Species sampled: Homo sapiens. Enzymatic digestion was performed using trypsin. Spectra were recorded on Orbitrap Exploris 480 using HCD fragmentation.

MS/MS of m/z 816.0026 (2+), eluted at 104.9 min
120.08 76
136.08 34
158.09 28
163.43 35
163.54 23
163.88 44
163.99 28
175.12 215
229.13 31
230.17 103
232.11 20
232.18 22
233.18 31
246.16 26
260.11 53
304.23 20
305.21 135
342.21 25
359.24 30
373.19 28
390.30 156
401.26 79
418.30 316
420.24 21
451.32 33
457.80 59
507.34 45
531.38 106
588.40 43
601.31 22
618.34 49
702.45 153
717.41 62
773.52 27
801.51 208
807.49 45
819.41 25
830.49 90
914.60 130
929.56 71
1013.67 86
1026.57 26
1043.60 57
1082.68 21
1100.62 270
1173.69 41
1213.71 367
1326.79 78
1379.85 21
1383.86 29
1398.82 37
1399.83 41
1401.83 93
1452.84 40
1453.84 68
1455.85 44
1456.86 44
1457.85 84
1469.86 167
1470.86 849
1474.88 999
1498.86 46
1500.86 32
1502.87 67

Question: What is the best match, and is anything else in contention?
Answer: [TMTpro]-LLGNVLVC[Carbamidomethyl]VLAR (high)

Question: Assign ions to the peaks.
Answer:
y1-NH3	158.09
y1	175.12
y2-NH3	229.13
int. VC[Carbamidomethyl]-CO	232.11
y2	246.16
int. VC[Carbamidomethyl]	260.11
intact tag	305.21
y3-NH3	342.21
y3	359.24
int. LVC[Carbamidomethyl]	373.19
a1	390.30
b1	418.30
b2	531.38
b3	588.40
y5-NH3	601.31
y5	618.34
b4	702.45
y6	717.41
a5	773.52
b5	801.51
p-NH3++	807.49
y7	830.49
b6	914.60
y8	929.56
b7	1013.67
y9-NH3	1026.57
y9	1043.60
y10	1100.62
b8	1173.69
y11	1213.71

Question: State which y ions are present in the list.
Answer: y1, y2, y3, y5, y6, y7, y8, y9, y10 and y11.

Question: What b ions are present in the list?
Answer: b1, b2, b3, b4, b5, b6, b7 and b8.